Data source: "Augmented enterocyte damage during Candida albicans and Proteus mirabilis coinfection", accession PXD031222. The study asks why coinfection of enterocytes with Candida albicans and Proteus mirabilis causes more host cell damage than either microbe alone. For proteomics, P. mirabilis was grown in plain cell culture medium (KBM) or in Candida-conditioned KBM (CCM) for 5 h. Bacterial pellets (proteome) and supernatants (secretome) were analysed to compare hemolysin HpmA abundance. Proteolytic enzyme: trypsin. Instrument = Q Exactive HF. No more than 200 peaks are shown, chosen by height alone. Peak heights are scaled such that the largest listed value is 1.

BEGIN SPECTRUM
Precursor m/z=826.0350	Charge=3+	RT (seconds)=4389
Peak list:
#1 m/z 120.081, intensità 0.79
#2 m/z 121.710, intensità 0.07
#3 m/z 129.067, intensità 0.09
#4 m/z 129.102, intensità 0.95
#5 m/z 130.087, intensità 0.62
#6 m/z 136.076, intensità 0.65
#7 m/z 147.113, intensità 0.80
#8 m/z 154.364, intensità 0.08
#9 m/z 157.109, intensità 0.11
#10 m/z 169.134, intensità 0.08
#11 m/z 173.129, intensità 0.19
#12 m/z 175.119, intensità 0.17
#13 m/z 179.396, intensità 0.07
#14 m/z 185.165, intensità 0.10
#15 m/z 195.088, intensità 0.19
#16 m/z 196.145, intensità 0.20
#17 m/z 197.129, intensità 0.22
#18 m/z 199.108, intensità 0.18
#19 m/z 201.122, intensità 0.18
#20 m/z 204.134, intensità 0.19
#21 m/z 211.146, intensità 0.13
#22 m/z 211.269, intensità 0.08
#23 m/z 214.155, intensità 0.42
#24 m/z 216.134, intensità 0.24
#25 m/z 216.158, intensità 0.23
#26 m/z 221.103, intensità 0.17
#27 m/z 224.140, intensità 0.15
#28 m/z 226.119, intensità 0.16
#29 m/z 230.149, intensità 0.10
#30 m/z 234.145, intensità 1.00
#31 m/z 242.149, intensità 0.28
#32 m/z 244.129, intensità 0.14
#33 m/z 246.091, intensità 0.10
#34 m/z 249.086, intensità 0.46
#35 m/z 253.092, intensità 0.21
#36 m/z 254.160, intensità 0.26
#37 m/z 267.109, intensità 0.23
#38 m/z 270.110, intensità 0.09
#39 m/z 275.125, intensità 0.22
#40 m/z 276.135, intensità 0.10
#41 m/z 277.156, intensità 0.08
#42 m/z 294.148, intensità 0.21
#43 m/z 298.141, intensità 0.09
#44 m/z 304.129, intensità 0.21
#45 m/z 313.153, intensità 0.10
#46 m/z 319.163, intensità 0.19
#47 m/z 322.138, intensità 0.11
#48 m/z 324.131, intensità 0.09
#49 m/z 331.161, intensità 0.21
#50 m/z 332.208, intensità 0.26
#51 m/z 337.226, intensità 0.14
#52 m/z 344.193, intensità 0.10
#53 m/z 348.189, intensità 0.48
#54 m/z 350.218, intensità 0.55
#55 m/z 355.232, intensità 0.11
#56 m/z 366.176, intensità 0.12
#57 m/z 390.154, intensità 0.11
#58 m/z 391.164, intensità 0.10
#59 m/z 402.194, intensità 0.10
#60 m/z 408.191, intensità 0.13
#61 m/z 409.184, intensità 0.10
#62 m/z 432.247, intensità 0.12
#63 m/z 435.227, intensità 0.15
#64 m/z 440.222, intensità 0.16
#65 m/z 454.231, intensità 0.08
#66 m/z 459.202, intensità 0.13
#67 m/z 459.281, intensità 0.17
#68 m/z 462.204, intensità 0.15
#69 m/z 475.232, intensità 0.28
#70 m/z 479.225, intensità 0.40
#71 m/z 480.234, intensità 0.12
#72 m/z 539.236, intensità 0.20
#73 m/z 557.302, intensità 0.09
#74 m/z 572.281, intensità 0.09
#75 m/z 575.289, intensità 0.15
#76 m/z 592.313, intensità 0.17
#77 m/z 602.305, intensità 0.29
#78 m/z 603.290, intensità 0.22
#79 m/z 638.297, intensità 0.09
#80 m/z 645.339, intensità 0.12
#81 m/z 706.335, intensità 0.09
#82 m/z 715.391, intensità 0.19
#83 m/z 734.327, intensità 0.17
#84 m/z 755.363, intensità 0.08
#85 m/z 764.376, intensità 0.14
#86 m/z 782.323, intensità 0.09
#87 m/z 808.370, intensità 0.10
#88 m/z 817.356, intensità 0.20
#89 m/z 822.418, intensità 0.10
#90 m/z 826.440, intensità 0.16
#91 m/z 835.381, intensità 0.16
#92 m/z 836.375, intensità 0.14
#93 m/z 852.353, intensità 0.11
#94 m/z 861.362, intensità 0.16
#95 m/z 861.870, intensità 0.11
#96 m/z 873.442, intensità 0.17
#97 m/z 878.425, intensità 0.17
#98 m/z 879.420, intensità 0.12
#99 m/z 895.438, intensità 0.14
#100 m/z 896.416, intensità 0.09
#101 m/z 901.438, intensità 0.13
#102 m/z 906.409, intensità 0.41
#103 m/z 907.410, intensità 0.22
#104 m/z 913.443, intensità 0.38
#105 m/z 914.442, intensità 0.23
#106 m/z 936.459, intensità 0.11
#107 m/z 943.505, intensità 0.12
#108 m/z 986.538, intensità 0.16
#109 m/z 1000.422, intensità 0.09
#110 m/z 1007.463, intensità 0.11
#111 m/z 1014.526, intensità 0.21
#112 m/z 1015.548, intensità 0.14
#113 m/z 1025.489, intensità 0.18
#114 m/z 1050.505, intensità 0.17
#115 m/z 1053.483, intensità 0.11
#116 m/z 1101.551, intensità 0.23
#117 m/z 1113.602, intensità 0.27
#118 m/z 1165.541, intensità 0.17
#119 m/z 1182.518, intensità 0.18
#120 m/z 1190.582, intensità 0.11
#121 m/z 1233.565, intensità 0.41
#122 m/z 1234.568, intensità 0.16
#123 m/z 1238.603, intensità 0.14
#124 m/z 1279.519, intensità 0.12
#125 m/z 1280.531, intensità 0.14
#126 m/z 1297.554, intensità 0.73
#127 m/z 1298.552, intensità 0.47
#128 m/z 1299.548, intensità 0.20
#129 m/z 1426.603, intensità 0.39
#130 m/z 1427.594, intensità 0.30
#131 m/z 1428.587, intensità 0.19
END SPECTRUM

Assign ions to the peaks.
120.081: imm. F
129.102: y1-H2O
130.087: y1-NH3
136.076: imm. Y
147.113: y1
195.088: int(HG)
216.134: y2-H2O
234.145: y2
246.091: int(MN)
254.160: b2
267.109: int(EH)
277.156: int(YI)
304.129: int(GTY-H2O)
322.138: int(GTY)
324.131: int(EHG)
331.161: y3-NH3
348.189: y3
409.184: b7-H2O(2+)
435.227: int(GTYI)
440.222: b4
459.202: int(HGTY)
462.204: y4-NH3
479.225: y4
575.289: y5-NH3
592.313: y5
603.290: b5
706.335: a6
734.327: b6
755.363: y6
782.323: b13(2+)
817.356: b7-H2O
835.381: b7
852.353: b15-H2O(2+)
861.362: b15(2+)
861.870: b15(2+) isotope
878.425: a8
895.438: y8-H2O
896.416: y8-NH3
906.409: b8
907.410: b8 isotope
913.443: y8
914.442: y8 isotope
1025.489: a9
1050.505: y9
1053.483: b9
1182.518: b10
1279.519: b11-H2O
1280.531: b11-NH3
1297.554: b11
1298.552: b11 isotope
1299.548: b11 2nd isotope
1426.603: b12

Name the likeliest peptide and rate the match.
- RPGEYMTAFEDEHGTYIMNSK [0.99]
Another precursor seems to contribute: LVHHDIIDAVMNM[Oxidation]K/2 at m/z 826.42, with y2 294.148, b3 350.218, y3 408.191, b5 602.305, y5 638.297, b6 715.391, b8 943.505, b10 1113.602